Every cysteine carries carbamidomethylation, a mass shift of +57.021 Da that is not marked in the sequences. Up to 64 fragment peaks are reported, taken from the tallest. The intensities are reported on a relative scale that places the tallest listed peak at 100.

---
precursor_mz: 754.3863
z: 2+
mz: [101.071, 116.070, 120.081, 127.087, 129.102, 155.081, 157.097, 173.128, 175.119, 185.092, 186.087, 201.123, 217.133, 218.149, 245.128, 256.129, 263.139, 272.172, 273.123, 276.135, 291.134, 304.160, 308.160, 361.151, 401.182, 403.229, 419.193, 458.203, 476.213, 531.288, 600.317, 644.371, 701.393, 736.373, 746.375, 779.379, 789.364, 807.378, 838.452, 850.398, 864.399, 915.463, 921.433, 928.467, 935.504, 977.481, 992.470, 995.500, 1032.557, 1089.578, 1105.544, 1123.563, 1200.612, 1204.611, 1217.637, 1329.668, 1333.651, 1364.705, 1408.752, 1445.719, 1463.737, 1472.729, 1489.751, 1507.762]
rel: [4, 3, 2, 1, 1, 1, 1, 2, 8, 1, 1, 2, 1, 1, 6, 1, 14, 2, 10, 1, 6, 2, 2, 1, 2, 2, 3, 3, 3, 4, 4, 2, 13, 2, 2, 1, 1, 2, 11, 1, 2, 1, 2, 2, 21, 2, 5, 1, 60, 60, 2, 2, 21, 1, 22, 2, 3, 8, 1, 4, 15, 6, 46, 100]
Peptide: (ac)-TFQGPPHGIQVER
Chance of being right: 80%
Measured neutral mass: 1506.758 Da
Peaks accounted for: 101.071 -> immonium Q, 116.070 -> a1+, 120.081 -> immonium F, 127.087 -> internal-GP-CO, 155.081 -> internal-GP, 175.119 -> y1+, 186.087 -> internal-QG, 263.139 -> a2+, 273.123 -> b2-H2O+, 276.135 -> internal-FQ, 291.134 -> b2+, 304.160 -> y2+, 401.182 -> b3-H2O+, 403.229 -> y3+, 419.193 -> b3+, 458.203 -> b4-H2O+, 476.213 -> b4+, 531.288 -> y4+, 600.317 -> y11-H2O++, 644.371 -> y5+, 701.393 -> y6+, 779.379 -> a7+, 789.364 -> b7-H2O+, 807.378 -> b7+, 838.452 -> y7+, 864.399 -> b8+, 935.504 -> y8+, 977.481 -> b9+, 1032.557 -> y9+, 1089.578 -> y10+, 1105.544 -> b10+, 1200.612 -> y11-NH3+, 1204.611 -> b11+, 1217.637 -> y11+, 1333.651 -> b12+, 1364.705 -> y12+, 1507.762 -> p+

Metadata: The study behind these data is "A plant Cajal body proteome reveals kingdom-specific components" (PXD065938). Sampled organism(s): Nicotiana benthamiana. Experimental condition: material: leaf nuclear fractions and isolated Cajal bodies; extract: fluorescence-activated sorted nuclei and particles, crosslink reversed; method: label-free, Orbitrap Exploris 480, top20 HCD; pooled peak list. The proteins were cleaved with trypsin. Charge deconvolution was applied to those fragments whose charge was readable.